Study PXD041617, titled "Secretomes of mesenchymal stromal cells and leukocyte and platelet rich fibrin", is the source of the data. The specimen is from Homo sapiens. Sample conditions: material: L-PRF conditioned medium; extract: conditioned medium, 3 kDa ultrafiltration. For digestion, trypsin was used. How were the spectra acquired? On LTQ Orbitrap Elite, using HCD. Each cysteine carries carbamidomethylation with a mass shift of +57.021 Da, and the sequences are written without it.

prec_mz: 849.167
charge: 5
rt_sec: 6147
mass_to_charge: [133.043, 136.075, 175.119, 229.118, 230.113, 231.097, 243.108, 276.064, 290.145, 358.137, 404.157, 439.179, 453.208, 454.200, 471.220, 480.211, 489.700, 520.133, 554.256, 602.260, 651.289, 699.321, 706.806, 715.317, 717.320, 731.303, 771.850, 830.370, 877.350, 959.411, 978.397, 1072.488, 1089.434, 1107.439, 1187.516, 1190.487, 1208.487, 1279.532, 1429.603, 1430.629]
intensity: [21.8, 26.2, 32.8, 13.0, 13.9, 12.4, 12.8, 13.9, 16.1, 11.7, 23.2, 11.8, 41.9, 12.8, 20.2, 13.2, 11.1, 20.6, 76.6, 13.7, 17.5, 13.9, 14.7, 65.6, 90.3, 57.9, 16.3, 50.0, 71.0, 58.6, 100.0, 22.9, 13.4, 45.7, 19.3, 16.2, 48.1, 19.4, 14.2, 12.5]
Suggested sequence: KCDPTEVELDNQIVTATQSNICDEDSATETCYTYDR
P(correct): 99%
PTMs: only the fixed ones | Theoretical neutral mass: 4240.7995 Da | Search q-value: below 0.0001 | From protein: Immunoglobulin J chain (JCHAIN, P01591) | Residues: 93-128 | Organism: Homo sapiens
Annotation: 133.043 immonium C(cam) | 136.075 immonium Y | 175.119 y1 | 229.118 internal EV | 230.113 internal TQ | 231.097 internal TE | 243.108 internal NQ | 276.064 internal CD | 290.145 y2 | 358.137 internal DNQ | 404.157 b3 | 439.179 y6++ | 453.208 y3 | 471.220 internal LDNQ | 480.211 b8++ | 489.700 y7++ | 520.133 internal CDED | 554.256 y4 | 602.260 b5 | 651.289 b11++ | 706.806 b12-NH3++ | 715.317 b12++ | 717.320 y5 | 731.303 b6 | 771.850 b13++ | 830.370 b7 | 877.350 y6 | 959.411 b8 | 978.397 y7 | 1072.488 b9 | 1089.434 y8-H2O | 1107.439 y8 | 1187.516 b10 | 1190.487 y9-H2O | 1208.487 y9 | 1279.532 y10